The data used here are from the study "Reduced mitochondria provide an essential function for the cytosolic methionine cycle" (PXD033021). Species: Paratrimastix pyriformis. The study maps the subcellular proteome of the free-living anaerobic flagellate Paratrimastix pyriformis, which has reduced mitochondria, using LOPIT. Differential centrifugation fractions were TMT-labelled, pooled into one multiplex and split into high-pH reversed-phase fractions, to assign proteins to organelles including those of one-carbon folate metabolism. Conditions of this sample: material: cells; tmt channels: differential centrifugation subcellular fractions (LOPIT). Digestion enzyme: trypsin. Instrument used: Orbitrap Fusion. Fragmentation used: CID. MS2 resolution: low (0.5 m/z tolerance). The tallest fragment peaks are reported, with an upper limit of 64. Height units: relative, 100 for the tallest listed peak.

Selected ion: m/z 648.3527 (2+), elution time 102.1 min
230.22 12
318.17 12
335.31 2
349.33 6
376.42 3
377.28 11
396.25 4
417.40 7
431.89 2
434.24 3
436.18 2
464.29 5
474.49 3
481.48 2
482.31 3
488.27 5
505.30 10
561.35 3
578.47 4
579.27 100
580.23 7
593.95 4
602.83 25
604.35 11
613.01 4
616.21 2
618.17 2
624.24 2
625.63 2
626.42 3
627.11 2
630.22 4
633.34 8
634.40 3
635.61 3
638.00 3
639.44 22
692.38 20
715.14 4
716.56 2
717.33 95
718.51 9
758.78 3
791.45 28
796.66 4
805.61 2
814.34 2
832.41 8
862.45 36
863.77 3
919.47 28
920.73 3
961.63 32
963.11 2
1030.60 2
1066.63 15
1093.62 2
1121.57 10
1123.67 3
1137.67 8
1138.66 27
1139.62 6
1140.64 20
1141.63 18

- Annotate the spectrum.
  434.24 -> y3 +VC(+57.02)R, 505.30 -> y4 +A, 604.35 -> y5 +V, 717.33 -> y6 +L, 832.41 -> y7 +D, 919.47 -> y8 +S, 377.28 -> b1 +(+229.16)-F, 464.29 -> b2 +S, 579.27 -> b3 +D, 692.38 -> b4 +L, 791.45 -> b5 +V, 862.45 -> b6 +A, 961.63 -> b7 +V, 1121.57 -> b8 +C(+57.02), 318.17 -> y2-NH3, 488.27 -> y4-NH3, 814.34 -> y7-H2O, 561.35 -> b3-H2O, 349.33 -> a1, 436.18 -> a2, 1093.62 -> a8, 639.44 -> precursor-H2O++, 580.23 -> b3 isotope, 718.51 -> y6 isotope

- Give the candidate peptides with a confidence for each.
  (+229.16)-FSDLVAVC(+57.02)R
Confidence in the match: high, 99%

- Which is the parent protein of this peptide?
  60S ribosomal protein L7a (PAPYR_7921, Q3SAE0), residues 215 to 223.

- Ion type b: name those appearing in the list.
  b1, b2, b3, b4, b5, b6, b7 and b8.